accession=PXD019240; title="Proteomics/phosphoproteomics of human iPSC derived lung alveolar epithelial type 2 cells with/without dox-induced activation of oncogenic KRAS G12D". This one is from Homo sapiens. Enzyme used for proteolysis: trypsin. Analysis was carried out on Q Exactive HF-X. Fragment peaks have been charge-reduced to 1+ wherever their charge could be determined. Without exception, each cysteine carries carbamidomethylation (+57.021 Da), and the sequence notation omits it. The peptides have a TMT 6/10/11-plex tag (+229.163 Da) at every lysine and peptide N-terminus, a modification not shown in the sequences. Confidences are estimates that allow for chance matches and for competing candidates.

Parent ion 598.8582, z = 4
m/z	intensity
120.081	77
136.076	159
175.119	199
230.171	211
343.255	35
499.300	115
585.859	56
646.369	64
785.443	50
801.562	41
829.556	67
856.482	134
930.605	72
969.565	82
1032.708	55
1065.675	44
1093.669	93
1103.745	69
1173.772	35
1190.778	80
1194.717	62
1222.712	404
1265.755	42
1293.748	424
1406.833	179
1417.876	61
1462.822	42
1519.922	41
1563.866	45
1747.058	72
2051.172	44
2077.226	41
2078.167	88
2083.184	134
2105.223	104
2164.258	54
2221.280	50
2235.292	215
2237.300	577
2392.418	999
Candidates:
* LKETYEALLARFPNLR (near certain)
PTMs: only the fixed ones
Formula: C105[13C]8H184N26[15N]2O28
Mass error: -0.3 ppm
Bonds covered: 12 of 15
Organism: Homo sapiens
Observed mass: 2391.404 Da
Residues the ladder does not order: K2-E3, A10-R11, P13-N14
Fragment matches: 175.119 = y1; 499.300 = y4; 646.369 = y5; 585.859 = y10++; 1462.822 = y12; 1563.866 = y13; 343.255 = b1; 829.556 = b3; 930.605 = b4; 1093.669 = b5; 1222.712 = b6; 1293.748 = b7; 1406.833 = b8; 1519.922 = b9; 1747.058 = b11; 2105.223 = b14; 785.443 = y6-NH3; 856.482 = y7-NH3; 969.565 = y8-NH3; 801.562 = a3; 1065.675 = a5; 1194.717 = a6; 1265.755 = a7; 2077.226 = a14; 2392.418 = parent; 120.081 = immonium F; 136.076 = immonium Y; 230.171 = cleaved tag